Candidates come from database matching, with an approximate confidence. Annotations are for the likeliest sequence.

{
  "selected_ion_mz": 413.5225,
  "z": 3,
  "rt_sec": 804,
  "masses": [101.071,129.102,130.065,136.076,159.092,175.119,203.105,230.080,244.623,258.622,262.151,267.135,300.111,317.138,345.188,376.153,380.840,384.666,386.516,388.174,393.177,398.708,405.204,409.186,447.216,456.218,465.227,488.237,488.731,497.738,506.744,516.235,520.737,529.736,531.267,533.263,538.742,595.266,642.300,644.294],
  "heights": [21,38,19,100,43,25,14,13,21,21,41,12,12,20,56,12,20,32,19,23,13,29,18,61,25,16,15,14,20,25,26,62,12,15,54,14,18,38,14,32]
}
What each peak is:
m/z 516.235: b4
m/z 409.186: y3
m/z 345.188: y3-CH4SO
m/z 531.267: y4-CH4SO
m/z 159.092: immonium W
m/z 262.151: y2
m/z 595.266: y4
m/z 644.294: b5
m/z 175.119: y1
m/z 388.174: b3
m/z 101.071: immonium Q
m/z 258.622: b4^2
m/z 317.138: b2
m/z 488.237: a4
m/z 300.111: b2-NH3
Assignment: C(+57.02)RAQQWM(+15.99)SR (99%)
Modifications: carbamidomethylation on C1 and oxidation on M7 | Formula: C49H79N19O15S2 | Bonds covered: 7 of 8 | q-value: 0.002 | Precursor neutral mass: 1237.546 Da | Stretches of unproven order: C1-R2

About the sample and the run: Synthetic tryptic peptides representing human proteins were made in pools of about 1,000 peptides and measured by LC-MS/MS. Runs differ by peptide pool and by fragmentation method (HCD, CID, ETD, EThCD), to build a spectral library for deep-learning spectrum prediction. Conditions of this sample: run type: standard; material: synthetic tryptic peptide pool. Instrument: Orbitrap Fusion ETD (fragmentation by HCD). The peptides are synthetic standards.